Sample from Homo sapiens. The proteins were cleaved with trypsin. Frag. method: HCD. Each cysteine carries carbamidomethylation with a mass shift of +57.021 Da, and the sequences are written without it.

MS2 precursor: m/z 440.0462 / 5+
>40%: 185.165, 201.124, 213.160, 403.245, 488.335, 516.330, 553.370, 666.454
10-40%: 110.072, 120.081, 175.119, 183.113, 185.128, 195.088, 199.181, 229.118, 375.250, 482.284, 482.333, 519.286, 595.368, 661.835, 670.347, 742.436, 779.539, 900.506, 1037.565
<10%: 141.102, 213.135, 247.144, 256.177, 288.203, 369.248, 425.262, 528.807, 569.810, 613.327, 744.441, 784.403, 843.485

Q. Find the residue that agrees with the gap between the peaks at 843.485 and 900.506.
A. The two peaks differ by 57.021; this matches glycine (G), residue mass 57.021.

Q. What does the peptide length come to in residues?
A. Number of residues: 19.

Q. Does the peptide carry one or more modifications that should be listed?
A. No, none.

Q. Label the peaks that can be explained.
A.
- y1 +R, 175.119
- y2 +I, 288.203
- y3 +H, 425.262
- y3++, 213.135
- y4 +G, 482.284
- y5 +L, 595.368
- y6 +F, 742.436
- y7 +T, 843.485
- y8 +G, 900.506
- y9 +H, 1037.565
- y9++, 519.286
- y10++ +T, 569.810
- y11++ +S, 613.327
- y12++ +N, 670.347
- y14++ +DL, 784.403
- b2 +RV, 256.177
- b3 +F, 403.245
- b4 +L, 516.330
- b6 +ID, 744.441
- y12-NH3++, 661.835
- b2-NH3++, 120.081
- a3, 375.250
- a4, 488.335
- internal-HG, 195.088
- internal-ID-CO, 201.124
- internal-ID, 229.118
- internal-VF, 247.144
- imm. H, 110.072

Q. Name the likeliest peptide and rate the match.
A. RVFLIDLNSTHGTFLGHIR (almost certain)

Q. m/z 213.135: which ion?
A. The peak at m/z 213.135 belongs to y3++, i.e. the last 3 residues (HIR), charge 2+.

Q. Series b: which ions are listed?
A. b2, b3, b4 and b6.

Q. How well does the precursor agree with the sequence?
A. m/z calculated: 440.0465. Resulting error: -0.8 ppm.